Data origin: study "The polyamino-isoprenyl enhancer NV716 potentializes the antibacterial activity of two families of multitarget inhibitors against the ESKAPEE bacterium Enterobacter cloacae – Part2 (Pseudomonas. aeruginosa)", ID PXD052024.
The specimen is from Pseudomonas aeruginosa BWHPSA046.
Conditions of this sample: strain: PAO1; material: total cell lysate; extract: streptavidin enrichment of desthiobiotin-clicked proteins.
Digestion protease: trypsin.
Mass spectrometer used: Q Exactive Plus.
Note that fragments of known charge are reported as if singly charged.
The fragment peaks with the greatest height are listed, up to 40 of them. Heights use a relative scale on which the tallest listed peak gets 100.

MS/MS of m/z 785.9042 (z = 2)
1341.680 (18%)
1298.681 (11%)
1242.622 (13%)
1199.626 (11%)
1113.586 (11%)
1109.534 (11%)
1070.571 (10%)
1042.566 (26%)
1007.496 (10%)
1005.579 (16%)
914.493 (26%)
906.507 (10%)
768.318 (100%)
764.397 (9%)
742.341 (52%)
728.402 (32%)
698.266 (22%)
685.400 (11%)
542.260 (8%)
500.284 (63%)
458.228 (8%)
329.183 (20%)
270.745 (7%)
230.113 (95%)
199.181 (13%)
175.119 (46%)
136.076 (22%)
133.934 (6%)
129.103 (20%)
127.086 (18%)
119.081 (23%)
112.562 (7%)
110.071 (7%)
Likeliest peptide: TQVEAQWGK[Carbamyl]PLDR (likely, 80%)
Observed mass: 1569.794 Da
Explained peaks: {"175.119": "y1", "500.284": "y4", "728.402": "y6", "914.493": "y7", "1113.586": "y9", "1242.622": "y10", "1341.680": "y11", "230.113": "b2", "329.183": "b3", "458.228": "b4"}